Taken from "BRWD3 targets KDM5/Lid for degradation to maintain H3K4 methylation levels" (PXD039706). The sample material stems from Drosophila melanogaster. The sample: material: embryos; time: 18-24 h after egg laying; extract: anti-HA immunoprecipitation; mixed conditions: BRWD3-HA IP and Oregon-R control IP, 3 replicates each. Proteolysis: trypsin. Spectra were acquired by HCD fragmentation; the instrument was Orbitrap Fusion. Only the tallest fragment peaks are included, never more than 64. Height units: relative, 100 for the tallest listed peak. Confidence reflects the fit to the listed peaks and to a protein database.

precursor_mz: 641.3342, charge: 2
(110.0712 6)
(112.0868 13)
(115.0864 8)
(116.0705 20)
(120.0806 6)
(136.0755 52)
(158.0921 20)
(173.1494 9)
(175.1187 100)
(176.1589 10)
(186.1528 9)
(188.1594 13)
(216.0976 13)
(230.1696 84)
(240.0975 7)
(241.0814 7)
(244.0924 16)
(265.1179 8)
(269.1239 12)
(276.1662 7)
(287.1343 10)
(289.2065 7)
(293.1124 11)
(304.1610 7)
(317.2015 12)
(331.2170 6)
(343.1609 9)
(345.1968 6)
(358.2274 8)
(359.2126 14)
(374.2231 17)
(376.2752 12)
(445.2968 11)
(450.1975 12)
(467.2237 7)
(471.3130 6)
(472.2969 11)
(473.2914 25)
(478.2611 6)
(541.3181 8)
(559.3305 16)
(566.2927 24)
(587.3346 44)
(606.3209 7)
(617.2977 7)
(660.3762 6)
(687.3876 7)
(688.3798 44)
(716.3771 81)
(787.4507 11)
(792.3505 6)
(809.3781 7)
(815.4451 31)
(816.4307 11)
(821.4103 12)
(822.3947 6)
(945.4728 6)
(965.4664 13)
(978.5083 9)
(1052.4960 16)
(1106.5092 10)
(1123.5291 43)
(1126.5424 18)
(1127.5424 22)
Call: (tmt)-SGVNEVYER [very strong]
PTMs: a TMT 6/10/11-plex tag on the N-terminus | Elemental formula: C52[13C]4H89N14[15N]O19 | Calculated monoisotopic mass: 1280.6564 Da | Mass error: -2.0 ppm | Intensity explained: 65% | Cleavages seen: 8 of 8 | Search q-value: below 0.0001 | Neutral mass: 1280.654 Da | Residues whose order the peaks leave open: none
Fragment matches:
112.0868: imm R-NH3
136.0755: imm Y
158.0921: y1-NH3
175.1187: y1
216.0976: int. NE-CO
230.1696: intact tag
244.0924: int. NE
265.1179: int. YE-CO
287.1343: y2-NH3
289.2065: a1
293.1124: int. YE
304.1610: y2
317.2015: b1
343.1609: int. VNE
374.2231: b2
445.2968: a3
450.1975: y3-NH3
467.2237: y3
473.2914: b3
566.2927: y4
587.3346: b4
688.3798: a5
716.3771: b5
787.4507: a6
792.3505: y6-NH3
809.3781: y6
815.4451: b6
965.4664: y8
978.5083: b7